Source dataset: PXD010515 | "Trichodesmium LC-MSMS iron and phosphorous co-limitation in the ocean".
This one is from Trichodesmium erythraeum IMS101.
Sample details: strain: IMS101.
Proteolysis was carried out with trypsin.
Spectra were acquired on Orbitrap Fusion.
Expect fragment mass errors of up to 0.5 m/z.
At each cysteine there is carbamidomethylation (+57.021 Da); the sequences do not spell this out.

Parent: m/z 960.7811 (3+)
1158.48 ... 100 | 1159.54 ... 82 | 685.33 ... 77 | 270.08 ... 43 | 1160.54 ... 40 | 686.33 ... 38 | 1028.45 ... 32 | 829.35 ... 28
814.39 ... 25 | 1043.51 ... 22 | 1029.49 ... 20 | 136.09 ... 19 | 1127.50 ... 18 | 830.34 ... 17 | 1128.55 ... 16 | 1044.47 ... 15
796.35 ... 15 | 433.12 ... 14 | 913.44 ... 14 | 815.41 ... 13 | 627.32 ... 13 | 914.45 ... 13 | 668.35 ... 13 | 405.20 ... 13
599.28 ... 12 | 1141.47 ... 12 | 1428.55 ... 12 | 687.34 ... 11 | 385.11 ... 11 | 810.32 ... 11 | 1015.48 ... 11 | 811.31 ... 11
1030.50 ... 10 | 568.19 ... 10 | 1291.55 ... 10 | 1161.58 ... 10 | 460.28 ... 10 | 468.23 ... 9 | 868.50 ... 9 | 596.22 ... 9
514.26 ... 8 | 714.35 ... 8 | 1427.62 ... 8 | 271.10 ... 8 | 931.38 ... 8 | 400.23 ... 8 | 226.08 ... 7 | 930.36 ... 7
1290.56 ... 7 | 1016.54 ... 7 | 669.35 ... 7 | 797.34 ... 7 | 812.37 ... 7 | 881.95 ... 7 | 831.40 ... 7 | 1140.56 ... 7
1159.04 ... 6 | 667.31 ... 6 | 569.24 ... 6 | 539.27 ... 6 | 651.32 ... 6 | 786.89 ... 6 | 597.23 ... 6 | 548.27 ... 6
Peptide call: RNENISDTLDPGDYYVDVEPQNQAK 0.99
Mods: none
Formula: C122H186N34O47
Backbone bonds with an ion: 16 of 24
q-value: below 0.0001
Source protein: Peptidase-like (Tery_1891, Q114C7)
Location: 755-779
Measured neutral mass: 2879.321 Da
Order not shown by the fragments: R1-E3, P11-D13, P20-Q21, N22-K25
Fragment matches: 136.09 -> Imm-Y, 400.23 -> b3, 460.28 -> y4, 514.26 -> b4, 599.28 -> a5, 627.32 -> b5, 667.31 -> y6-H2O, 668.35 -> y6-NH3, 669.35 -> y6-NH3 iso1, 685.33 -> y6, 686.33 -> y6 iso1, 714.35 -> b6, 786.89 -> b14-H2O++, 796.35 -> y7-H2O or b14++, 814.39 -> y7, 815.41 -> y7 iso1, 829.35 -> b7, 830.34 -> b7 iso1, 868.50 -> b15-H2O++, 913.44 -> y8, 930.36 -> b8, 1015.48 -> a9, 1028.45 -> y9, 1029.49 -> y9 iso1, 1043.51 -> b9, 1044.47 -> b9 iso1, 1127.50 -> y10, 1140.56 -> b10-H2O, 1141.47 -> b10-NH3, 1158.48 -> b10, 1290.56 -> y11, 1427.62 -> b13